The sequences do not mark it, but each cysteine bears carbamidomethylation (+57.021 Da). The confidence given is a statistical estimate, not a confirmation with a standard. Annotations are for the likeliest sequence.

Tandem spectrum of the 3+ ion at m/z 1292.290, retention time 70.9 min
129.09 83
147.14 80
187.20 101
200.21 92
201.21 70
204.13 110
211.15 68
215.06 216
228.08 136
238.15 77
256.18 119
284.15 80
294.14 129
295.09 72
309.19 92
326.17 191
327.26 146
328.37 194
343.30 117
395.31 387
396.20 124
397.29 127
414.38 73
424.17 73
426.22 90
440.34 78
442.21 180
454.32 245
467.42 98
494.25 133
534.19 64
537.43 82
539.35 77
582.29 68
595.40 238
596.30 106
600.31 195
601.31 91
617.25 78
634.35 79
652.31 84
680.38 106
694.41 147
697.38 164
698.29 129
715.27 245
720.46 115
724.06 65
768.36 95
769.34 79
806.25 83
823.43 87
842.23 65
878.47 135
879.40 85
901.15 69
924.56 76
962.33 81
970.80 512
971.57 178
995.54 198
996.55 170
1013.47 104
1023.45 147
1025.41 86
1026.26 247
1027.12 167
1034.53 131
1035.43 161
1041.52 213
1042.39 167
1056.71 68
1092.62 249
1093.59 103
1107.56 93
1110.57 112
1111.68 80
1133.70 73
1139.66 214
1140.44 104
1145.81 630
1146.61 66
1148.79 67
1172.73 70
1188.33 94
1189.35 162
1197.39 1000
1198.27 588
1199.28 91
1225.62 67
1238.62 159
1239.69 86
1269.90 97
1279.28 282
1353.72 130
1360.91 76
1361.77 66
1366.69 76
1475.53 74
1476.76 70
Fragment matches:
147.14,y1 +K
294.14,y2 +F
395.31,y3 +T
494.25,y4 +V
595.40,y5 +T
694.41,y6 +V
823.43,y7 +E
924.56,y8 +T
995.54,y9 +A
1110.57,y10 +D
1238.62,y11 +K
1353.72,y12 +D
970.80,y17(2+)
1034.53,y18(2+) +Q
1148.79,y20(2+) +LD
1197.39,y21(2+) +P
1475.53,y25(2+)
215.06,b2 +VD
328.37,b3 +L
442.21,b4 +N
539.35,b5 +P
1041.52,b11
129.09,y1-H2O
424.17,b4-H2O
1023.45,b11-H2O
187.20,a2
1013.47,a11
1188.33,b22(2+) or y21-H2O(2+)
396.20,y3 13C
1042.39,b11 13C
1111.68,y10 13C
1239.69,y11 13C
Candidate: VDLNPGSATADDYYPLDQPTIQFDKDATEVTVTFK
ID confidence: almost certain, 99%
PTMs: none; Matched intensity: 39%; Bond coverage: 22 of 34; Order taken from the database: V1-D2, G6-A10, D12-Y14, L16-D17, P19-F23

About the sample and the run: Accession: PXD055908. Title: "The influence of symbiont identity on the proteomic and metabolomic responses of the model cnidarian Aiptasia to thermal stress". The sample comes from Exaiptasia diaphana. Sample conditions: material: host tissue fraction (symbionts removed). Cleavage enzyme: trypsin. Measured on Orbitrap Fusion Lumos (HCD). Low-resolution MS/MS; allow 0.5 m/z on fragment masses.